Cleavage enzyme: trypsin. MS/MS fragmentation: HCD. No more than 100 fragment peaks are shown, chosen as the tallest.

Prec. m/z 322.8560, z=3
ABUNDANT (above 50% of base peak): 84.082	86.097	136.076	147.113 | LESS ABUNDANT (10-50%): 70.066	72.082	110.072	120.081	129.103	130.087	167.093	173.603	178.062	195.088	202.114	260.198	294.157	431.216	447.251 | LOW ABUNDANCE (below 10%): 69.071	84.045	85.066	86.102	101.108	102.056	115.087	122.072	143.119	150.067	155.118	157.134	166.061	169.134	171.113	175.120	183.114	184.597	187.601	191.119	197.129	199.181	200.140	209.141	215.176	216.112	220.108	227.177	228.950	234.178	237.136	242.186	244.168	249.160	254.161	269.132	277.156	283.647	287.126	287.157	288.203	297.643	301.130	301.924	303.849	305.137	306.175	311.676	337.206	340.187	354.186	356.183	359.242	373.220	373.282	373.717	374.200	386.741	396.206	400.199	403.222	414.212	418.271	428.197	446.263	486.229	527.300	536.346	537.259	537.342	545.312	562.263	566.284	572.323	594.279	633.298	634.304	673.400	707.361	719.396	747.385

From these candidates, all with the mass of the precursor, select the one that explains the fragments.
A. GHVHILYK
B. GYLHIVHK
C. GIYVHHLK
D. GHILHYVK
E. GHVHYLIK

E - GHVHYLIK. Tally of matched b and y ions: 9 for A, 1 for B, 5 for C, 3 for D and 15 for E.

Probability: 0.99
Peak annotations:
immonium V	72.082
immonium K-NH3	84.082
immonium L/I	86.097
immonium K	101.108
immonium H	110.072
y1-H2O	129.103
y1-NH3	130.087
immonium Y	136.076
y1	147.113
a2	167.093
b2	195.088
internal LI-CO	199.181
internal HV-CO	209.141
b4 2+	216.112
internal LI	227.177
internal HV	237.136
y2-H2O	242.186
internal YL-CO	249.160
y2	260.198
internal YL	277.156
b3	294.157
b5 2+	297.643
internal HY	301.130
y7 3+	303.849
y5 2+	337.206
b6 2+	354.186
y3	373.282
y6 2+	386.741
internal VHY	400.199
a4	403.222
internal HYL	414.212
b4	431.216
internal HYLI	527.300
y4	536.346
internal HVHY	537.259
a5	566.284
b5	594.279
y5	673.400
b6	707.361